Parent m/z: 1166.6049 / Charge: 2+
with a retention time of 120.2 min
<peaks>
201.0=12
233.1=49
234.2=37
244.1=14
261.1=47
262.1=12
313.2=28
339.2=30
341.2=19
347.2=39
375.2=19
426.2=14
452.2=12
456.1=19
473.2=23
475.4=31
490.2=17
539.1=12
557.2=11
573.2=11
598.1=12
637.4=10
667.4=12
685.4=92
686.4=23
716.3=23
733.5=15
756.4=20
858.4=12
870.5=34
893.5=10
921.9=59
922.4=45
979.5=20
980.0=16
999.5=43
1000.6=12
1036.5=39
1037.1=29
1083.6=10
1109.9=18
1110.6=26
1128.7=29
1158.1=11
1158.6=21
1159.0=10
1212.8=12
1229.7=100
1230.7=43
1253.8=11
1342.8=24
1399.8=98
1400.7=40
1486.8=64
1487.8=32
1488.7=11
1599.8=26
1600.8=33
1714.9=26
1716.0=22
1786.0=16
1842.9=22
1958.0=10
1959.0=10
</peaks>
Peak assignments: 233.1 = a2; 261.1 = b2; 347.2 = y3 or a3; 375.2 = b3; 473.2 = b4-NH3; 475.4 = y4; 490.2 = b4; 667.4 = y6-H2O; 685.4 = y6; 686.4 = y6 isotope; 716.3 = b7-NH3; 733.5 = b7; 756.4 = y7; 858.4 = y16++; 870.5 = y8; 893.5 = y17++; 921.9 = y18++; 979.5 = y19++; 999.5 = y9; 1000.6 = y9 isotope; 1036.5 = y20++; 1109.9 = y21++; 1128.7 = y10; 1229.7 = y11; 1230.7 = y11 isotope; 1342.8 = y12; 1399.8 = y13; 1400.7 = y13 isotope; 1486.8 = y14; 1487.8 = y14 isotope; 1599.8 = y15; 1714.9 = y16; 1716.0 = y16 isotope; 1786.0 = y17; 1842.9 = y18; 1958.0 = y19; 1959.0 = y19 isotope
Shortlist:
1. IFNN[Deamidated]GADLSGITEENAPLKLSK | very strong
Mods: deamidation on N4
Elemental formula: C102H166N26O36
Error: -0.2 ppm
Matched intensity: 71%
Observed mass: 2331.195 Da

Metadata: The material is from Mus musculus. The digestion used trypsin. Fragment m/z values are accurate only to about 0.5.